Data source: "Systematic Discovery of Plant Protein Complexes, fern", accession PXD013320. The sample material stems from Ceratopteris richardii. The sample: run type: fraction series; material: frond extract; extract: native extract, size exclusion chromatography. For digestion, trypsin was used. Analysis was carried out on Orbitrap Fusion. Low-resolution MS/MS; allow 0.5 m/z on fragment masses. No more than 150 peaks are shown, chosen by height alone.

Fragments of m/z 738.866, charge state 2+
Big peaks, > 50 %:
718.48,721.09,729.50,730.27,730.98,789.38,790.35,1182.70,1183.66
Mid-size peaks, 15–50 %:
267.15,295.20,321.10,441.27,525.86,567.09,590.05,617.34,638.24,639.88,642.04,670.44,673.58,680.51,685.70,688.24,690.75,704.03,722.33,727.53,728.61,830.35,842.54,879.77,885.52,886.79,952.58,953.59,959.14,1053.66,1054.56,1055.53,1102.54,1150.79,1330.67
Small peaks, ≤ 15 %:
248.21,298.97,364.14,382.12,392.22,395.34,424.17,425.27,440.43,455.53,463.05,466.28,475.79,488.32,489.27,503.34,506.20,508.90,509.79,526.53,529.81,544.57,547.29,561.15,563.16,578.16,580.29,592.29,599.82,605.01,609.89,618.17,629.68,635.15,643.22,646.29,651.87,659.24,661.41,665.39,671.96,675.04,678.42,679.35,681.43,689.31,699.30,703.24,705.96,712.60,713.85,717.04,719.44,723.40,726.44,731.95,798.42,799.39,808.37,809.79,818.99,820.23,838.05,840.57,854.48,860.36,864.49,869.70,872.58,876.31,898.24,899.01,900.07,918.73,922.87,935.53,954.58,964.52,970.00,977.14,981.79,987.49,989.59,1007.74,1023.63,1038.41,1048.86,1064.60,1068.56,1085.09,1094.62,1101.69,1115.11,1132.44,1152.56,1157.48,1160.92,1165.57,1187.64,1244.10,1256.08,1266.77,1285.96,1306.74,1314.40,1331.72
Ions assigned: a2+ at 267.15; b2+ at 295.20; y7++ at 395.34; b3+ at 424.17; y4+ at 488.32; y5+ at 617.34; y5+ isotope at 618.17; y11++ at 665.39; b5-H2O+ at 670.44; b5+ at 688.24; b5+ isotope at 689.31; y6+ at 718.48; y6+ isotope at 719.44; parent-H2O++ at 730.27; y7+ at 789.38; b7-H2O+ at 842.54; b7+ at 860.36; y8-NH3+ at 935.53; y8+ at 952.58; y8+ isotope at 953.59; b8+ at 989.59; y9+ at 1053.66; y9+ isotope at 1054.56; b9+ at 1102.54; y10+ at 1182.70; a10+ at 1187.64; b11+ at 1330.67; b11+ isotope at 1331.72
Candidates, best first: {"FFETYATELLDK": "99%"}
Modifications: none
Elemental formula: C70H101N13O22
Calculated mass: 1475.7184 Da
Matched intensity: 29%
Bond coverage: 10 of 11